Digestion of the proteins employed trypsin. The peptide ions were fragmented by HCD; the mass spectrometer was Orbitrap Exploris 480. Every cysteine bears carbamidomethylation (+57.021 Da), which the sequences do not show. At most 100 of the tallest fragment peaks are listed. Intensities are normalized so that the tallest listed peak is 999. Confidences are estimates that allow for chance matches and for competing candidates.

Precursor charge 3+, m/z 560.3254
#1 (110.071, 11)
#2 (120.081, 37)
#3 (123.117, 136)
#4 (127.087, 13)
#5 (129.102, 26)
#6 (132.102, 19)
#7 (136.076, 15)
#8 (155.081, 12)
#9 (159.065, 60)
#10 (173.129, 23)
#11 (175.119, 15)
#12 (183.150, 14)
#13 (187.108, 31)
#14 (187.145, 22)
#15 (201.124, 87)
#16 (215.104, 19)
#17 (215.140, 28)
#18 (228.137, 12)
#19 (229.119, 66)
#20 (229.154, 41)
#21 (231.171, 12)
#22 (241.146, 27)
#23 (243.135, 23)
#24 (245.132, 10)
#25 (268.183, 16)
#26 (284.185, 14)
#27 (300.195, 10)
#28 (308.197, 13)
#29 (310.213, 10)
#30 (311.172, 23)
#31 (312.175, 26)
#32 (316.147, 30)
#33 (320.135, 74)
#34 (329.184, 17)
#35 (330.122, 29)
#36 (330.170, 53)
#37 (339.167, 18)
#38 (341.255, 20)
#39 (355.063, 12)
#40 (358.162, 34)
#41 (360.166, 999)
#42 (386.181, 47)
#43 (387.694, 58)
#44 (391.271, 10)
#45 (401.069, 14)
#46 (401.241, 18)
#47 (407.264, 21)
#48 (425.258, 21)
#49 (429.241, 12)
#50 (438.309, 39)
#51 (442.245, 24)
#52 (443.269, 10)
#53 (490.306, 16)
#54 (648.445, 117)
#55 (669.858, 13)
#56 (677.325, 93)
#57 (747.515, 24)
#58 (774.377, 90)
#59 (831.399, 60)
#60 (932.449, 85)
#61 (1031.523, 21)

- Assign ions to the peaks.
  175.119 y1, 677.325 y5, 339.167 y5^2, 774.377 y6, 387.694 y6^2, 831.399 y7, 932.449 y8, 1031.523 y9, 669.858 y12^2, 341.255 b3, 438.309 b4, 268.183 b5^2, 648.445 b6, 747.515 b7, 308.197 int PPI, 310.213 int IVP, 407.264 int IVPP, 120.081 imm. F

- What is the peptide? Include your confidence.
  KIVPPIVTGPPEFER (secure, 99%)

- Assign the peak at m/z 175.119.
  Assignment for m/z 175.119: y1, i.e. the last residue (R), charge 1+.

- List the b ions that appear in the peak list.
  b3, b4, b5, b6 and b7.